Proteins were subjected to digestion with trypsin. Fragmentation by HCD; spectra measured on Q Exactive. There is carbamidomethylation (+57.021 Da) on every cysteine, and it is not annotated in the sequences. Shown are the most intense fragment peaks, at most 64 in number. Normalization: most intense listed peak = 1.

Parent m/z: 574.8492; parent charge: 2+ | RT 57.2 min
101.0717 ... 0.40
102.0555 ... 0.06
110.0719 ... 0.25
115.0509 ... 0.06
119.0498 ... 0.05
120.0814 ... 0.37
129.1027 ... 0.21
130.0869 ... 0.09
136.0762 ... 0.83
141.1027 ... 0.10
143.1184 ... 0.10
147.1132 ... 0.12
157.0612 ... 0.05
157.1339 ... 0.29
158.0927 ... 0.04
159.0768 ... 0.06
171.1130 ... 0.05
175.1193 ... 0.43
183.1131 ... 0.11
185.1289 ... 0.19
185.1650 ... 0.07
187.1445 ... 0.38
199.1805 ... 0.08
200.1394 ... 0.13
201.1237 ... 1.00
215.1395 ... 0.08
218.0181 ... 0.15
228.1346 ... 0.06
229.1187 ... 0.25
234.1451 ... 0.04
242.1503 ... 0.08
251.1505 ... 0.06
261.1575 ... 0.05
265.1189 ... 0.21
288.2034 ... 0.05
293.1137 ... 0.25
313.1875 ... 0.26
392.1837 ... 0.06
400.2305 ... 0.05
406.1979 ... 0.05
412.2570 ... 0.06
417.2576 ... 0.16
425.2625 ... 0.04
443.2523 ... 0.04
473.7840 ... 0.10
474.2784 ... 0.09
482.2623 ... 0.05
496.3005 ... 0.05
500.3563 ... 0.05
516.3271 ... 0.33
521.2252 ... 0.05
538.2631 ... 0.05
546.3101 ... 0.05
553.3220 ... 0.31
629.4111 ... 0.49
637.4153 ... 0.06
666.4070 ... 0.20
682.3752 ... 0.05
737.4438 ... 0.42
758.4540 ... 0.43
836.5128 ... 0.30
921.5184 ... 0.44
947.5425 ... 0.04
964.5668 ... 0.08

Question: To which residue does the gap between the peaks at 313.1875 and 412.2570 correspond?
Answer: The difference is 99.0695, which corresponds to valine (V), residue mass 99.0684.

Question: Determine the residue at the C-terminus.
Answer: Arginine, i.e. R.

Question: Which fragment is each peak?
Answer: 175.1193 (y1 +R), 288.2034 (y2 +L), 425.2625 (y3 +H), 496.3005 (y4 +A), 553.3220 (y5 +G), 666.4070 (y6 +L), 737.4438 (y7 +A), 836.5128 (y8 +V), 964.5668 (y9 +Q), 185.1289 (b2 +AL), 313.1875 (b3 +Q), 412.2570 (b4 +V), 158.0927 (y1-NH3), 947.5425 (y9-NH3), 474.2784 (y9-NH3++), 157.1339 (a2), 242.1503 (ALG internal), 101.0717 (Q immonium), 110.0719 (H immonium)

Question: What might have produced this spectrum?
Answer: ALQVALGAHLR
Match probability: 99%

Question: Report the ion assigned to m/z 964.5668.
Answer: That peak, m/z 964.5668, is y9: the last 9 residues (QVALGAHLR), charge 1+.

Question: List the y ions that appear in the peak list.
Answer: y1, y2, y3, y4, y5, y6, y7, y8 and y9.

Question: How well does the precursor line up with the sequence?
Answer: The deviation from the calculated m/z of 574.8486 is +1.1 ppm.